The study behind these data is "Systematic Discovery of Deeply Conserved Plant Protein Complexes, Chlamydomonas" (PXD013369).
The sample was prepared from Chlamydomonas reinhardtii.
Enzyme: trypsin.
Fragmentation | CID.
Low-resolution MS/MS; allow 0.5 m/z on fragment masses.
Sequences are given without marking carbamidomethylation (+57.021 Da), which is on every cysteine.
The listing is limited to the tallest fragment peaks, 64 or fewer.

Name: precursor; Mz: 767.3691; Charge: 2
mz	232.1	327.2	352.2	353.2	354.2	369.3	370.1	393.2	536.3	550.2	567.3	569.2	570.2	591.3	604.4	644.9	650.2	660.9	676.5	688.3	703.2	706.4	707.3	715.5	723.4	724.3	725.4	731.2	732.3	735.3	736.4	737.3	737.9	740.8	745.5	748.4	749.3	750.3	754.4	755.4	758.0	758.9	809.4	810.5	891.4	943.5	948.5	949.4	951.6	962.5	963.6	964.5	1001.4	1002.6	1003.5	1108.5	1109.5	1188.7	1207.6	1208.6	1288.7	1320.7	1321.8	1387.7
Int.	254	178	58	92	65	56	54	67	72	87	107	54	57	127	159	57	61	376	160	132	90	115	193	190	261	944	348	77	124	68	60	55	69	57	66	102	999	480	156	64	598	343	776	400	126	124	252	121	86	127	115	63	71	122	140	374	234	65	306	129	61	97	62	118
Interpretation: NVIVCGHYGCGAVK
Estimated confidence: confident
Also possible: none close
Modified residues: only the fixed ones | Chemical formula: C65H104N20O19S2 | Mass error: +0.5 ppm | Intensity explained: 32% | Bond coverage: 9 of 13 | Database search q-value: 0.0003 | Measured neutral mass: 1532.724 Da
Fragment annotation: {"y6": 591.3, "y7": 754.4, "y8": 891.4, "y9": 948.5, "y10": 1108.5, "y11": 1207.6, "y11^2+": 604.4, "y12": 1320.7, "y12^2+": 660.9, "b3": 327.2, "b8": 943.5, "b12": 1288.7, "b12^2+": 644.9, "b13": 1387.7, "b5-NH3": 569.2, "precursor-H2O^2+": 758.0, "y7 isotope": 755.4, "y9 isotope": 949.4, "y10 isotope": 1109.5, "y11 isotope": 1208.6, "y12 isotope": 1321.8}